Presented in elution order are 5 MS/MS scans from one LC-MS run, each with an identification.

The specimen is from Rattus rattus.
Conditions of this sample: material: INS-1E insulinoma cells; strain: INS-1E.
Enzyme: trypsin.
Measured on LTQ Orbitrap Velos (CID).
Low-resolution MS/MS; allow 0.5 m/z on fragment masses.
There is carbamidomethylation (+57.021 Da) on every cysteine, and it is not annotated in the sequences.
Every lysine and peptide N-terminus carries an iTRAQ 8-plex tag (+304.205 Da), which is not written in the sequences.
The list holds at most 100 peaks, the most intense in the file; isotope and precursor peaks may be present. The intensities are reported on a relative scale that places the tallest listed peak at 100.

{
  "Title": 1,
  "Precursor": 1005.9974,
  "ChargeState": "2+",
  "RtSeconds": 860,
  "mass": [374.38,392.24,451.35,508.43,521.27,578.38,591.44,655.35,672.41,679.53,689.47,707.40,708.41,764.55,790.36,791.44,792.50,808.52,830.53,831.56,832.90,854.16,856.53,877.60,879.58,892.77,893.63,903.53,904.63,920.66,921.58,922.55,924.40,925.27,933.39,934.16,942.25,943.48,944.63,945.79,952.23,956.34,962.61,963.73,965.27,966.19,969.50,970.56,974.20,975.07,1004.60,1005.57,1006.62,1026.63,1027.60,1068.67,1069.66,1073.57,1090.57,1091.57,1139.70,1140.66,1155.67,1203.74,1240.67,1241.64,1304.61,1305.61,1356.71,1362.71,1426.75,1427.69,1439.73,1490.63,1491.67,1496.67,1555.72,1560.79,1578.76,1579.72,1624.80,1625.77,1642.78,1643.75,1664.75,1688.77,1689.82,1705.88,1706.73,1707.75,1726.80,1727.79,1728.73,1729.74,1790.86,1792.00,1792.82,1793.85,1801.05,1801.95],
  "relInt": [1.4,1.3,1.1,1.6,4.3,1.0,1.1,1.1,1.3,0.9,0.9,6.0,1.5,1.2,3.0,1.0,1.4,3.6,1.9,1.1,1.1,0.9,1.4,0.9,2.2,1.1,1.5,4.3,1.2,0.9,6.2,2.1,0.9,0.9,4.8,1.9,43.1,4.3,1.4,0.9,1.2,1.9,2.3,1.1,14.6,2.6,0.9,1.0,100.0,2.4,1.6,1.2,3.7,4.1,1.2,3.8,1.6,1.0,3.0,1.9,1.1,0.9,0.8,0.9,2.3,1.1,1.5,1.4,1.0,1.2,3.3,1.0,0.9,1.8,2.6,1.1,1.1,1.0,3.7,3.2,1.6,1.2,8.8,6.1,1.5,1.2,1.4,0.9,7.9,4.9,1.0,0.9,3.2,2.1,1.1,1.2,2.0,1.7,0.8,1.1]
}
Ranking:
- SEGETIM(ox)SSNM(ox)GK, probability 0.90
Mods: oxidation on M7 and oxidation on M11
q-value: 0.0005
Order not shown by the fragments: S1-E2, G3-E4, S8-K13
Fragment annotation: 521.27 [b(2)], 707.40 [b(4)], 708.41 [b(4) 13C], 790.36 [b(5)-H2O], 791.44 [b(5)-H2O 13C], 808.52 [b(5)], 903.53 [b(6)-H2O], 904.63 [b(6)-H2O 13C], 921.58 [b(6)], 922.55 [b(6) 13C], 1068.67 [b(7)], 1069.66 [b(7) 13C], 1090.57 [y(7)], 1091.57 [y(7) 13C]

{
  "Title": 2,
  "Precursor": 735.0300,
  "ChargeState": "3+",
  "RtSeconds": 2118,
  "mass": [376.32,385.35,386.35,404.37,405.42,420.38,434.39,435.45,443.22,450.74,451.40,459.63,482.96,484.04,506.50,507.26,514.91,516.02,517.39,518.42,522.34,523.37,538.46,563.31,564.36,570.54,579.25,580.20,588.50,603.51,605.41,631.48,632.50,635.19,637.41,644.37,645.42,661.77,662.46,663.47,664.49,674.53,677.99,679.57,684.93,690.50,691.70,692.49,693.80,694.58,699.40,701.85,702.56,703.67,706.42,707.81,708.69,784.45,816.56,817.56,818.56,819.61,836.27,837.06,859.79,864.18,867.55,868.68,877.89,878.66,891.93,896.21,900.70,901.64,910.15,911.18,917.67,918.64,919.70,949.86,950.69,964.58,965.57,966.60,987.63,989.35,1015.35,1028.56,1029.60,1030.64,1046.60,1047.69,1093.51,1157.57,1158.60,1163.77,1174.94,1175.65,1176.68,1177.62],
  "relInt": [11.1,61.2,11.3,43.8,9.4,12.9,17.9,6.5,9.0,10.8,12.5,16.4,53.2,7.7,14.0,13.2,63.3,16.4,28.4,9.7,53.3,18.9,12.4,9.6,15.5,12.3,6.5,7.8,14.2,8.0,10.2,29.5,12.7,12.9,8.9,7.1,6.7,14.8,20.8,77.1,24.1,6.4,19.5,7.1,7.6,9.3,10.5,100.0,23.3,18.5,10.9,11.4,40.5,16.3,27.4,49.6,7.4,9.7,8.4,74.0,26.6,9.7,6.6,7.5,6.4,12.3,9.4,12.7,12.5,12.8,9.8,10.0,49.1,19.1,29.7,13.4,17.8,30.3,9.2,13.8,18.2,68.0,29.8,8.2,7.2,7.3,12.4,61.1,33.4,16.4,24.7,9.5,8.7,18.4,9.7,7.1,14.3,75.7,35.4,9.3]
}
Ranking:
- VLNADTQEPM(ox)M(ox)DHPLR, probability 0.99
Mods: oxidation on M10 and oxidation on M11
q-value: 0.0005
Order not shown by the fragments: P9-M10, P14-L15
Fragment annotation: 376.32 [a(1)], 385.35 [y(3)], 386.35 [y(3) 13C], 404.37 [b(1)], 405.42 [b(1) 13C], 514.91 [y(8)²⁺], 517.39 [b(2)], 518.42 [b(2) 13C], 522.34 [y(4)], 523.37 [y(4) 13C], 588.50 [b(8)²⁺], 603.51 [a(3)], 631.48 [b(3)], 632.50 [b(3) 13C], 637.41 [y(5)], 674.53 [a(4)], 684.93 [y(11)-H2O²⁺], 693.80 [y(11)²⁺], 702.56 [b(4)], 703.67 [b(4) 13C], 784.45 [y(6)], 817.56 [b(5)], 818.56 [b(5) 13C], 900.70 [y(15)²⁺], 910.15 [b(13)²⁺], 918.64 [b(6)], 919.70 [b(6) 13C], 1015.35 [b(15)²⁺], 1028.56 [y(8)], 1029.60 [y(8) 13C], 1046.60 [b(7)], 1047.69 [b(7) 13C], 1157.57 [y(9)], 1158.60 [y(9) 13C], 1175.65 [b(8)], 1176.68 [b(8) 13C]

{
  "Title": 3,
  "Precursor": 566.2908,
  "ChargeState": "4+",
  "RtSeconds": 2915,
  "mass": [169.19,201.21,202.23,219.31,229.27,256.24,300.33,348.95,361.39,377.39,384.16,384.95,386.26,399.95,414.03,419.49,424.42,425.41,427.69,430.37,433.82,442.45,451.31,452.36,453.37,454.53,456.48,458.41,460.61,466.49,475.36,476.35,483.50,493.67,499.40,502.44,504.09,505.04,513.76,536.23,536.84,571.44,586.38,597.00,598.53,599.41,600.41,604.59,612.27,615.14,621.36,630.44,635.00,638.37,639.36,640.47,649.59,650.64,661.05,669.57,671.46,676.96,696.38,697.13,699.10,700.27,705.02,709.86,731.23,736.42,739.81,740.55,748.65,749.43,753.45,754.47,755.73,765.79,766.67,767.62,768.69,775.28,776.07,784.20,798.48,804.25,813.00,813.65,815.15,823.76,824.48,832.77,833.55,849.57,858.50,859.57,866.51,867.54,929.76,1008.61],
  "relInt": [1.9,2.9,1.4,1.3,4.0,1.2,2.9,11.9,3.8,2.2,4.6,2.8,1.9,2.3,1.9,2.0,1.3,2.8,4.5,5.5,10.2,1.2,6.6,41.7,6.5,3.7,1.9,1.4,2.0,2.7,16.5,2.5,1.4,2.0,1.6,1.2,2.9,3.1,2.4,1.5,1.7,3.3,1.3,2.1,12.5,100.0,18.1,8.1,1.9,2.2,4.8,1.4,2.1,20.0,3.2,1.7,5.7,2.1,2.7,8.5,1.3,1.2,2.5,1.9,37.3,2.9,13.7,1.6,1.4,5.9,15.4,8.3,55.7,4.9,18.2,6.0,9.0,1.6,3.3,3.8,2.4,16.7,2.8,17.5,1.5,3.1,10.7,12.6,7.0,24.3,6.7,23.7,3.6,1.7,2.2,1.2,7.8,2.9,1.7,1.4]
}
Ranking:
- FFPASADRTVIDYNGER, probability 0.99
Mods: only the fixed ones
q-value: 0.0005
Order not shown by the fragments: D7-T9, G15-R17
Fragment annotation: 348.95 [b(3)²⁺], 361.39 [y(3)], 433.82 [y(7)²⁺], 452.36 [b(1)], 453.37 [b(1) 13C], 475.36 [y(4)], 476.35 [y(4) 13C], 571.44 [a(2)], 599.41 [b(2)], 600.41 [b(2) 13C], 604.59 [y(16)³⁺], 621.36 [y(5)-NH3], 638.37 [y(5)], 639.36 [y(5) 13C], 649.59 [b(9)²⁺], 669.57 [y(11)²⁺], 699.10 [b(10)²⁺], 705.02 [y(12)²⁺], 736.42 [y(6)-NH3], 748.65 [y(13)²⁺], 753.45 [y(6)], 754.47 [y(6) 13C], 755.73 [b(11)²⁺], 767.62 [b(4)], 768.69 [b(4) 13C], 784.20 [y(14)²⁺], 813.00 [b(12)²⁺], 832.77 [y(15)²⁺], 866.51 [y(7)], 867.54 [y(7) 13C]

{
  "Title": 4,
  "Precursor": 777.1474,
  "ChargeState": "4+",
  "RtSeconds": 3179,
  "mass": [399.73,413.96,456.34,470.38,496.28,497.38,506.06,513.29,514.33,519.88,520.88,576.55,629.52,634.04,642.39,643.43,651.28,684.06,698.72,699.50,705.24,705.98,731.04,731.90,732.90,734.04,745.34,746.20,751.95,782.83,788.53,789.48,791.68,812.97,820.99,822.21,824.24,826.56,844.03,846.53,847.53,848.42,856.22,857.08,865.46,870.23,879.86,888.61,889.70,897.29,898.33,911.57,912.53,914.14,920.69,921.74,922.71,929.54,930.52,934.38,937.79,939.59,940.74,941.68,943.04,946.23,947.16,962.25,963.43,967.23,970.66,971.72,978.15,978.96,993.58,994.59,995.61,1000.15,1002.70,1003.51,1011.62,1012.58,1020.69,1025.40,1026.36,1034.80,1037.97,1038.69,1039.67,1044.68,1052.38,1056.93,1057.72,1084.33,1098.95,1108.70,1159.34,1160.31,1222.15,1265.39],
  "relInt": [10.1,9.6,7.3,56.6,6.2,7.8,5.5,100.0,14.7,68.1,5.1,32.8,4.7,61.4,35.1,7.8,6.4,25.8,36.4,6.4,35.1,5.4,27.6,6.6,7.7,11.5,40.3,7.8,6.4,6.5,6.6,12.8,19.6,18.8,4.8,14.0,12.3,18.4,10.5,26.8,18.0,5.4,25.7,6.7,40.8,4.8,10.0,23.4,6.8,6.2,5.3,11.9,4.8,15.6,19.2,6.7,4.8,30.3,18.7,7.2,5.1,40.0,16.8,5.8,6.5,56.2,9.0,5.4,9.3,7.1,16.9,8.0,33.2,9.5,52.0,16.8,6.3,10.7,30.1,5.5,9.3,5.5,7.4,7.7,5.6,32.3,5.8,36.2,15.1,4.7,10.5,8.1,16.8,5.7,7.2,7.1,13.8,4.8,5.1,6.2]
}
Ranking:
- RTTYLVLDEADRM(ox)LDM(ox)GFEPQIR, probability 0.99
Mods: oxidation on M13 and oxidation on M16
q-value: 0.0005
Order not shown by the fragments: R1-T3, R12-M13, P20-R23
Fragment annotation: 413.96 [b(4)²⁺], 470.38 [b(5)²⁺], 513.29 [y(4)], 514.33 [y(4) 13C], 519.88 [b(6)²⁺], 576.55 [b(7)²⁺], 634.04 [b(8)²⁺], 642.39 [y(5)], 643.43 [y(5) 13C], 698.72 [b(9)²⁺], 705.24 [b(15)³⁺], 734.04 [b(10)²⁺], 789.48 [y(6)], 791.68 [b(11)²⁺], 826.56 [b(4)], 846.53 [y(7)], 847.53 [y(7) 13C], 856.22 [y(14)²⁺], 865.46 [b(19)³⁺], 911.57 [a(5) or y(15)-H2O²⁺], 920.69 [y(15)²⁺], 939.59 [b(5)], 940.74 [b(5) 13C], 943.04 [b(13)²⁺], 978.15 [y(16)²⁺], 993.58 [y(8)], 994.59 [y(8) 13C], 1020.69 [b(6)-H2O], 1034.80 [y(17)²⁺], 1038.69 [b(6)], 1039.67 [b(6) 13C], 1108.70 [y(9)], 1159.34 [b(17)²⁺], 1222.15 [y(20)²⁺]

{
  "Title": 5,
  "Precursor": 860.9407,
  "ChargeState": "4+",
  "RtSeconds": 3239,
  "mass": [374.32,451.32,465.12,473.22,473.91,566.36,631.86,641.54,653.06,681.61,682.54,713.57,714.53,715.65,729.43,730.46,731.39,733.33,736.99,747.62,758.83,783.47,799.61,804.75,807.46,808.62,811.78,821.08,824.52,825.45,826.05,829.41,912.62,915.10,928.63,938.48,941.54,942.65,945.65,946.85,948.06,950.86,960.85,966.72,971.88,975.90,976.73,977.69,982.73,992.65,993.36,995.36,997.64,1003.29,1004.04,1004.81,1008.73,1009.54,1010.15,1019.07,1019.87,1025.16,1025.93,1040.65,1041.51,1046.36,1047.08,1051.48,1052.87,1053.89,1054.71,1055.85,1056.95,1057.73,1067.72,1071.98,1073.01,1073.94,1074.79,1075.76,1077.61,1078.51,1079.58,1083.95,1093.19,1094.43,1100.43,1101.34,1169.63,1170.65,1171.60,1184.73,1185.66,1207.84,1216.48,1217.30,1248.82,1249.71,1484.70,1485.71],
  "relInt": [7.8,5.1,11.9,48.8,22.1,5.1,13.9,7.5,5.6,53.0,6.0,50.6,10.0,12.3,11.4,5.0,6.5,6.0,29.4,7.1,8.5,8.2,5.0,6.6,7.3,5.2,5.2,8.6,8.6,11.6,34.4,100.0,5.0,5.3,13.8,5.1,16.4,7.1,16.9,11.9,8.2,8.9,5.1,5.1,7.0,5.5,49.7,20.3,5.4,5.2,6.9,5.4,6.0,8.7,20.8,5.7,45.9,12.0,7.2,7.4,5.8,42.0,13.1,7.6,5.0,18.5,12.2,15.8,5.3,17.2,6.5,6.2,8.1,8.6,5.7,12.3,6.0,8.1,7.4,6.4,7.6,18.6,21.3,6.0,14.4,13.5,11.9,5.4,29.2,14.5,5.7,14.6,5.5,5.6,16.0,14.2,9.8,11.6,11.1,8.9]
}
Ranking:
- CTYLVLDEADRM(ox)LDM(ox)GFEPQIRK, probability 0.99
Mods: oxidation on M12 and oxidation on M15
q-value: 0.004
Order not shown by the fragments: L4-V5, L6-D7, A9-D10, M12-L13, M15-E18, P19-R22
Fragment annotation: 451.32 [y(1)], 465.12 [b(1)], 473.22 [y(5)²⁺], 566.36 [b(2)], 713.57 [y(9)²⁺], 729.43 [b(3)], 730.46 [b(3) 13C], 821.08 [b(11)²⁺], 824.52 [b(4)-H2O], 928.63 [y(5)-NH3], 941.54 [b(5)], 942.65 [b(5) 13C], 945.65 [y(5)], 946.85 [y(5) 13C], 950.86 [b(13)²⁺], 1008.73 [b(14)²⁺], 1057.73 [y(6)-NH3], 1071.98 [y(15)²⁺], 1169.63 [b(7)], 1170.65 [b(7) 13C], 1248.82 [b(18)²⁺], 1484.70 [b(10)], 1485.71 [b(10) 13C]